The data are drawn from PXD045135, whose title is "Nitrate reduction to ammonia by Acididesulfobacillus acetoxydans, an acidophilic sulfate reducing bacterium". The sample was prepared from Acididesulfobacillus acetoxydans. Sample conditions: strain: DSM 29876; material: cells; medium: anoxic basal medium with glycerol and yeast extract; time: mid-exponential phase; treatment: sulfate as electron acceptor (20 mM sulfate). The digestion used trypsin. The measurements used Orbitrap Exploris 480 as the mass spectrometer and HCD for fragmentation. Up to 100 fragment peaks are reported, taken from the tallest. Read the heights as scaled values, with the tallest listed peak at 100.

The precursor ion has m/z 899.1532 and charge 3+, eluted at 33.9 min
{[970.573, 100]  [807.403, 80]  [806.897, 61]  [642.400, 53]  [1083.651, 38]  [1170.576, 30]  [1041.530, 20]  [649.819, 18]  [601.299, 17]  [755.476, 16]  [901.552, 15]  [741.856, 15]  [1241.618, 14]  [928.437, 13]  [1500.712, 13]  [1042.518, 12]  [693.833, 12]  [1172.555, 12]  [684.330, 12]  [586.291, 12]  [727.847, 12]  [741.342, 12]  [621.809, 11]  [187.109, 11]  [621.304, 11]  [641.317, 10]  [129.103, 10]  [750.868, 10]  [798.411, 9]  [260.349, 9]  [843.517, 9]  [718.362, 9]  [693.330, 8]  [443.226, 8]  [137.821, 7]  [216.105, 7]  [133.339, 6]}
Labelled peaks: 642.400 y(6)+ | 755.476 y(7)+ +L | 970.573 y(10)+ +AGS | 1083.651 y(11)+ +I | 601.299 b(5)+ | 928.437 b(8)+ +PET | 1041.530 b(9)+ +I | 1170.576 b(10)+ +E | 1241.618 b(11)+ +A | 621.304 b(11)++ | 649.819 b(12)++ +G | 693.330 b(13)++ +S | 806.897 b(15)++ +NL | 684.330 b(13)-H2O++ | 741.342 b(14)-H2O++ | 187.109 a(2)+ | 641.317 int. PETIEA | 621.809 b(11)++ isotope | 693.833 b(13)++ isotope | 807.403 b(15)++ isotope
Candidates:
1. DVTERPETIEAGSNLIAGSLPASIVR - 90%
Modified residues: none
Molecular formula: C115H195N33O41
Precursor mass error: +7.0 ppm
Share of listed intensity explained: 76%
Bonds covered: 11 of 25
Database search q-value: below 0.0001
From protein: UDP-N-acetylglucosamine 2-epimerase (DEACI_0992, A0A8S0W734)
Taxon: Acididesulfobacillus acetoxydans
Measured neutral mass: 2694.438 Da
Stretches of unproven order: D1-R5, P6-T8, N14-L15, A17-S19, P21-R26